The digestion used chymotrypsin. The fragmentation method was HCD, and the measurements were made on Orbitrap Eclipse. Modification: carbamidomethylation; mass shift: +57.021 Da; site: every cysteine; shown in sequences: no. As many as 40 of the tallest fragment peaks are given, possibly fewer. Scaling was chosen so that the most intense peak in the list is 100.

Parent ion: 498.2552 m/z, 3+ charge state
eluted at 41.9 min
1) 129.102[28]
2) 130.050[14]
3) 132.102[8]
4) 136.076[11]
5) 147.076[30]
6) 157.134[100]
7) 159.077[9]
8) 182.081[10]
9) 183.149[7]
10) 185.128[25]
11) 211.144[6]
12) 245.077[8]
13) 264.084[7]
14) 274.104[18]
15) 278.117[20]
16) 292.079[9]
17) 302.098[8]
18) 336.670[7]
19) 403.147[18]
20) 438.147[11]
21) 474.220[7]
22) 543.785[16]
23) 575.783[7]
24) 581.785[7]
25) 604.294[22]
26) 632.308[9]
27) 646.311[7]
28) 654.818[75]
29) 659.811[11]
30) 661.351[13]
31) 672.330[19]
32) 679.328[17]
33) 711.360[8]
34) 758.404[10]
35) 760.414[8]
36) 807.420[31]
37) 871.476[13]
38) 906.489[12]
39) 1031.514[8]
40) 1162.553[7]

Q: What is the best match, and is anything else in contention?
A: ALTGDEVKKICMQ
Match confidence: near certain

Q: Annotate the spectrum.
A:
y1: 147.076
y2: 278.117
y3: 438.147
y5: 679.328
y6: 807.420
y7: 906.489
y9²⁺: 575.783
y10²⁺: 604.294
y11²⁺: 654.818
y12²⁺: 711.360
b2: 185.128
y1-NH3: 130.050
y11-NH3²⁺: 646.311
a2: 157.134
internal TG: 159.077
internal DE: 245.077
internal CM-CO: 264.084
internal TGD: 274.104
internal CM: 292.079
internal GDE: 302.098
internal TGDE: 403.147

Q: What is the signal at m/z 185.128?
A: Ion: b2. m/z: 185.128. Corresponds to the first 2 residues (AL), charge 1+.

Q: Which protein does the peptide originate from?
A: Small ribosomal subunit protein eS4, X isoform (RPS4X, P62701), residues 55 to 67 (not unique: other genes encoding it, 2).

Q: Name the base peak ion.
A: The identity of the m/z 157.134 peak is a2: the first 2 residues (AL), charge 1+, minus CO.

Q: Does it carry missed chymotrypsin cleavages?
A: Total missed: 1 (after L2).